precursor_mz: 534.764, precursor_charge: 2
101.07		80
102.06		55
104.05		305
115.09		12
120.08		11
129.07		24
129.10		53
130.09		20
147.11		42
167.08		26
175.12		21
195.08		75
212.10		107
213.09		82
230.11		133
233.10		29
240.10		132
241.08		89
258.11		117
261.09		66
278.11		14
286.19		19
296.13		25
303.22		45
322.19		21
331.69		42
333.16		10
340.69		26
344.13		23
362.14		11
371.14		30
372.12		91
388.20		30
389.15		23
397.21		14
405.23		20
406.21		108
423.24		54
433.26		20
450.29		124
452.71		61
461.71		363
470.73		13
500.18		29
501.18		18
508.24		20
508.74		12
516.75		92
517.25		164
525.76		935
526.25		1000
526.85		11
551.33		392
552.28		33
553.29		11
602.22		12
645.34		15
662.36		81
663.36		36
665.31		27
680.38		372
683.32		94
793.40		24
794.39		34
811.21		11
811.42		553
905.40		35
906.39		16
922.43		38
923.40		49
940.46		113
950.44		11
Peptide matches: {"QEMETFRK": "confident"}
PTMs: none; Share of listed intensity explained: 83%; Bond coverage: 7 of 7; Source protein: Phosphoenolpyruvate synthase (C3Y92_12885, A0A4P6HLI7); Observed mass: 1067.513 Da; Order not fixed by the main ion series: none
Peak assignments: 147.11 -> y1 | 303.22 -> y2 | 450.29 -> y3 | 551.33 -> y4 | 680.38 -> y5 | 340.69 -> y5²⁺ | 811.42 -> y6 | 406.21 -> y6²⁺ | 940.46 -> y7 | 470.73 -> y7²⁺ | 258.11 -> b2 | 389.15 -> b3 | 461.71 -> b7²⁺ | 129.10 -> y1-H2O | 130.09 -> y1-NH3 | 286.19 -> y2-NH3 | 433.26 -> y3-NH3 | 662.36 -> y5-H2O | 331.69 -> y5-H2O²⁺ | 793.40 -> y6-H2O | 794.39 -> y6-NH3 | 397.21 -> y6-H2O²⁺ | 240.10 -> b2-H2O | 241.08 -> b2-NH3 | 371.14 -> b3-H2O | 372.12 -> b3-NH3 | 500.18 -> b4-H2O | 602.22 -> b5-NH3 | 452.71 -> b7-H2O²⁺ | 101.07 -> a1 | 230.11 -> a2 | 525.76 -> prec-H2O²⁺ | 526.25 -> prec-NH3²⁺ | 233.10 -> int(EM-CO) | 261.09 -> int(EM) | 344.13 -> int(MET-H2O) | 362.14 -> int(MET) | 405.23 -> int(TFR) | 102.06 -> Imm-E | 104.05 -> Imm-M | 120.08 -> Imm-F

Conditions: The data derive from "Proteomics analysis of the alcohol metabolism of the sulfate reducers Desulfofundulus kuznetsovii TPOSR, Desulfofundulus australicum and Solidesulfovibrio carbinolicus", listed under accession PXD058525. Sample conditions: material: cells; genotype: wild type; treatment: electron donor: methanol; dose: 20 mM; medium: sulfate basal medium with cobalt and vitamin B12; time: mid-exponential phase. The digesting enzyme was trypsin. The spectra come from Orbitrap Exploris 480, and fragmentation was by HCD.